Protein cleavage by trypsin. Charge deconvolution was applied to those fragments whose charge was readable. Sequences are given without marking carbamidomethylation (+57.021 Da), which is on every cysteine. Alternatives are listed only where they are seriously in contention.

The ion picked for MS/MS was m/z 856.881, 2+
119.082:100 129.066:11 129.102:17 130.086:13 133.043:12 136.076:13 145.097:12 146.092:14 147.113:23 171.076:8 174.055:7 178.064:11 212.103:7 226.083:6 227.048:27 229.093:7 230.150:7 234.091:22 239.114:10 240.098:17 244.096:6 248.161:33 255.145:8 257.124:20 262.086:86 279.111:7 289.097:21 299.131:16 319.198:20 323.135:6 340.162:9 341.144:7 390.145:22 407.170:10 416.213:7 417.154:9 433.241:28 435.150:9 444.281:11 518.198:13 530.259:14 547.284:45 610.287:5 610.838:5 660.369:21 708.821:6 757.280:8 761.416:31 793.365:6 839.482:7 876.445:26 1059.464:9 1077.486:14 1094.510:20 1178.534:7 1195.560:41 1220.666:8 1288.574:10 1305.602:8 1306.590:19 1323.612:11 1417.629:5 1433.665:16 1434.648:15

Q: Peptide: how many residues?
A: 14 residues in total.

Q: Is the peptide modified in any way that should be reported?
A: Yes, the peptide bears dioxidation on W6.

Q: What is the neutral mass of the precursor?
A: 1711.747 Da. Working: subtract the proton mass 1.00728 from the m/z, then multiply by 2.

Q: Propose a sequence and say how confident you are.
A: TCQQTW[Dioxidation]DTLNNATK (confidence 0.90)

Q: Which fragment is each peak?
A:
- y1, 147.113
- y2, 248.161
- y3, 319.198
- y4, 433.241
- y5, 547.284
- y6, 660.369
- y7, 761.416
- y8, 876.445
- y9, 1094.510
- y10, 1195.560
- y11, 1323.612
- b2, 262.086
- b3, 390.145
- b4, 518.198
- y1-H2O, 129.102
- y1-NH3, 130.086
- y2-H2O, 230.150
- y4-NH3, 416.213
- y5-NH3, 530.259
- y9-NH3, 1077.486
- y10-NH3, 1178.534
- y11-H2O, 1305.602
- y11-NH3, 1306.590
- y12-H2O, 1433.665
- y12-NH3, 1434.648
- a2, 234.091
- internal NN, 229.093
- internal QQ, 257.124
- internal CQ, 289.097
- internal CQQ, 417.154
- internal TW[Dioxidation]D, 435.150
- immonium C(cam), 133.043

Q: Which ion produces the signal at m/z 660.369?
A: The ion y6 accounts for m/z 660.369: the last 6 residues (LNNATK), charge 1+.

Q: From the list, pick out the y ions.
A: y1, y2, y3, y4, y5, y6, y7, y8, y9, y10 and y11.

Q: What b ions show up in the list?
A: b2, b3 and b4.

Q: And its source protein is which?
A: V-type proton ATPase subunit C (SFRICE_016799, A0A2H1WJA5, Spodoptera frugiperda), residues 25 to 38 (other genes whose proteins hold it: 2).